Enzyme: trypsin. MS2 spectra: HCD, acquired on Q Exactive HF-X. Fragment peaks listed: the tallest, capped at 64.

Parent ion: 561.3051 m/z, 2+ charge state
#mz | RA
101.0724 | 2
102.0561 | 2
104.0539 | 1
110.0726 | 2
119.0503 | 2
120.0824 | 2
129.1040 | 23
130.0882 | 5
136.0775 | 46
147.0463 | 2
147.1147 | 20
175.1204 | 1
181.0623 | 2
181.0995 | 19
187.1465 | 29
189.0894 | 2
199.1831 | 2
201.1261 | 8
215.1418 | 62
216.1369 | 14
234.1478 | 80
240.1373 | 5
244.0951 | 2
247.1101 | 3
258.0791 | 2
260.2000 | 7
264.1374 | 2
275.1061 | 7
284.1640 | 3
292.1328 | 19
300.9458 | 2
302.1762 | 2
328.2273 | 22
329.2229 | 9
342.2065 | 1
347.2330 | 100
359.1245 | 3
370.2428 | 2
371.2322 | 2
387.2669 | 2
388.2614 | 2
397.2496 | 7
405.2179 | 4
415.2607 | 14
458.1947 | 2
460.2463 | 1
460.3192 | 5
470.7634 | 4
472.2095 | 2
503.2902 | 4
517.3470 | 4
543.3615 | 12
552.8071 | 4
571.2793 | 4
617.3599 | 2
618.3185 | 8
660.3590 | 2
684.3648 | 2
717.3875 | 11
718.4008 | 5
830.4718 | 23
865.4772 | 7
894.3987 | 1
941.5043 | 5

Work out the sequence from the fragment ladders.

Precursor at m/z 561.3051 and 2+, hence neutral mass 1120.596 Da.

Stepping through the y ions from the C-terminus, beginning from water plus a proton (19.018):
y1 147.1147: +128.0969 = K
y2 260.2000: +113.0853 = L/I
y3 388.2614: +128.0614 = Q
y4 503.2902: +115.0288 = D
y5 618.3185: +115.0283 = D
y6 717.3875: +99.0690 = V
y7 830.4718: +113.0843 = L/I
Step from the last y ion to MH+: 291.13 = possibly Q + Y

b fragments, read from the N-terminus, starting with one proton (1.007):
b2 292.1328: +291.1255 = possibly Q + Y
b3 405.2179: +113.0851 = L/I

From these steps alone: {291.1255}LVDDQLK. Read L as L or I.

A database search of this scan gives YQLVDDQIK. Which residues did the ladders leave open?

- YQ: calculated 291.122, observed 291.1255
Its calculated mass is 1120.576 Da, and the precursor gives 1120.596.

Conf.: confident, 99%
Peaks accounted for:
- imm Q, 101.0724
- y1-18, 129.1040
- y1-17, 130.0882
- imm Y, 136.0775
- y1, 147.1147
- y2, 260.2000
- a2, 264.1374
- b2-17, 275.1061
- b2, 292.1328
- int DDQ, 359.1245
- y3-17, 371.2322
- y3, 388.2614
- b3, 405.2179
- int VDDQ, 458.1947
- y8-18^2+, 470.7634
- int DDQI, 472.2095
- y4, 503.2902
- y5, 618.3185
- y6, 717.3875
- y7, 830.4718
- y8-17, 941.5043